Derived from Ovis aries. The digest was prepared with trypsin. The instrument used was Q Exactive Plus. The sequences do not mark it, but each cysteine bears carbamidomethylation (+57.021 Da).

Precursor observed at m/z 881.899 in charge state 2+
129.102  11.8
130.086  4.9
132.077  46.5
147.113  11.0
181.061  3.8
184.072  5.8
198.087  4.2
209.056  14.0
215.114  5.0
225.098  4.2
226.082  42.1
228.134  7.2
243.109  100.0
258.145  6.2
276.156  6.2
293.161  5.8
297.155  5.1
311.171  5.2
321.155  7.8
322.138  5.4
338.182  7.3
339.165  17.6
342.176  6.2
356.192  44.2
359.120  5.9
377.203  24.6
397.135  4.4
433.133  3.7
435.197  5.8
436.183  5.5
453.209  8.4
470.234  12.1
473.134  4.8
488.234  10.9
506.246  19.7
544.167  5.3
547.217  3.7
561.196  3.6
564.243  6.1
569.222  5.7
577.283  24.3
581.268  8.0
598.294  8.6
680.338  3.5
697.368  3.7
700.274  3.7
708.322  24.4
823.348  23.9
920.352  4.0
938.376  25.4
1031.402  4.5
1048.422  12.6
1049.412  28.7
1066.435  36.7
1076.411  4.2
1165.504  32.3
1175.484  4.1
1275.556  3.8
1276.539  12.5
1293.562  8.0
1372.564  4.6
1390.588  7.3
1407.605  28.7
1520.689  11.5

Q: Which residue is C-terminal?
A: Lysine, K.

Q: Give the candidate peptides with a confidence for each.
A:
* NQLNQVQDDMAETEK (prob. 0.99)

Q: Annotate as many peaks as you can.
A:
129.102 y1-H2O+
130.086 y1-NH3+
147.113 y1+
215.114 a2+
225.098 b2-H2O+
226.082 b2-NH3+
228.134 internal LN
243.109 b2+
258.145 y2-H2O+
276.156 y2+
338.182 b3-H2O+
339.165 b3-NH3+
342.176 internal NQV
356.192 b3+
359.120 internal QDD
377.203 y3+
453.209 b4-NH3+
470.234 b4+
488.234 y4-H2O+
506.246 y4+
577.283 y5+
581.268 b5-NH3+
598.294 b5+
680.338 b6-NH3+
697.368 b6+
708.322 y6+
823.348 y7+
938.376 y8+
1048.422 y9-H2O+
1049.412 y9-NH3+
1066.435 y9+
1165.504 y10+
1275.556 y11-H2O+
1276.539 y11-NH3+
1293.562 y11+
1390.588 y12-NH3+
1407.605 y12+
1520.689 y13+

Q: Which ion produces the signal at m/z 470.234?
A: Ion b4+ is the peak at m/z 470.234: the first 4 residues (NQLN), charge 1+.

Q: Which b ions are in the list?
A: b2, b3, b4, b5 and b6.

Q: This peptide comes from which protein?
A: Mitochondria-eating protein (JEQ12_017406, A0A836AAQ4), residues 131 to 145; it is shared, with other genes numbering 1.

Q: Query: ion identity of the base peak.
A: The ion at m/z 243.109 is b2+, corresponding to the first 2 residues (NQ), charge 1+.